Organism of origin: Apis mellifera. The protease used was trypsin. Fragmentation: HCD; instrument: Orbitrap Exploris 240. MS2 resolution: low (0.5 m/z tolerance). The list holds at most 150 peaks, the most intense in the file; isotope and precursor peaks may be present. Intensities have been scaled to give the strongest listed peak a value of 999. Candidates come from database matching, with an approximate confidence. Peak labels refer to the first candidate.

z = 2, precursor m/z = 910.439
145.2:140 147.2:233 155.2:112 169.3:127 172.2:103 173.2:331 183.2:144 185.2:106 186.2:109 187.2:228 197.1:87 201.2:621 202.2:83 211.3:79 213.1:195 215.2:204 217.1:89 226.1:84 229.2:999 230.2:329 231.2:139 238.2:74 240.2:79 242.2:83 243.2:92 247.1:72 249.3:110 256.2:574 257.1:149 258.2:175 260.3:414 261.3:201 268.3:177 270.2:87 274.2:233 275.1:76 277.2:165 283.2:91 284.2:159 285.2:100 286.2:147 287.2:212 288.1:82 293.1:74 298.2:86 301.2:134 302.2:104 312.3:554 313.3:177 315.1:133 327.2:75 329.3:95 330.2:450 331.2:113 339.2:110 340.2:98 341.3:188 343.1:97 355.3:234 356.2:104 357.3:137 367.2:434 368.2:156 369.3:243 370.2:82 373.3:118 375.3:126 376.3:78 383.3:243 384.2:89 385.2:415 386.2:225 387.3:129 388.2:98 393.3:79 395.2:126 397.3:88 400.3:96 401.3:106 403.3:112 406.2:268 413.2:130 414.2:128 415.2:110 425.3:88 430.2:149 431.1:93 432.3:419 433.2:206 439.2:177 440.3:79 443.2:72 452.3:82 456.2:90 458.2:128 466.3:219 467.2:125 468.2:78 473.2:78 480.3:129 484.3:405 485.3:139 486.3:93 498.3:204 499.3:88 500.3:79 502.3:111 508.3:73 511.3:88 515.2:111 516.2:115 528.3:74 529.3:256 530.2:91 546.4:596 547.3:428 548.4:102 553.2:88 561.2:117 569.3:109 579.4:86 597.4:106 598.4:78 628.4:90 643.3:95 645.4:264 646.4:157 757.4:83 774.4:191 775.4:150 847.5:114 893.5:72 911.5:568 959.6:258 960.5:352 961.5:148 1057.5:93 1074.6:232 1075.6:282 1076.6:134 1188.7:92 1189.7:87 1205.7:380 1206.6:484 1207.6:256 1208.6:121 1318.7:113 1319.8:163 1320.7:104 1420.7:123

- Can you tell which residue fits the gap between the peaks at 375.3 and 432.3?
  The gap amounts to 57.0; the matching residue is glycine (G) at residue mass 57.0.

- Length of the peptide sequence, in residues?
  It has 17 residues.

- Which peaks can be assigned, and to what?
  147.2 → y1
260.3 → y2
375.3 → y3
432.3 → y4
546.4 → y5
645.4 → y6
774.4 → y7
959.6 → y9
480.3 → y9 2+
1074.6 → y10
1205.7 → y11
1318.7 → y12
229.2 → b2
330.2 → b3
401.3 → b4
502.3 → b5
357.3 → y3-H2O
528.3 → y5-H2O
628.4 → y6-NH3
1057.5 → y10-NH3
211.3 → b2-H2O
312.3 → b3-H2O
383.3 → b4-H2O
484.3 → b5-H2O
597.4 → b6-H2O
201.2 → a2
373.3 → a4
384.2 → b4-H2O M+1
485.3 → b5-H2O M+1

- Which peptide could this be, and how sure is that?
  VETATIMDGQEVNGDIK 99%

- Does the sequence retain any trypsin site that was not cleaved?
  The peptide contains none.

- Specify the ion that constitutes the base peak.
  The ion b2 gives the peak at m/z 229.2; it corresponds to the first 2 residues (VE), charge 1+.

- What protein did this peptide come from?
  Uncharacterized protein LOC412607 isoform X1 (LOC412607, A0A7M7LR70), residues 34 to 50.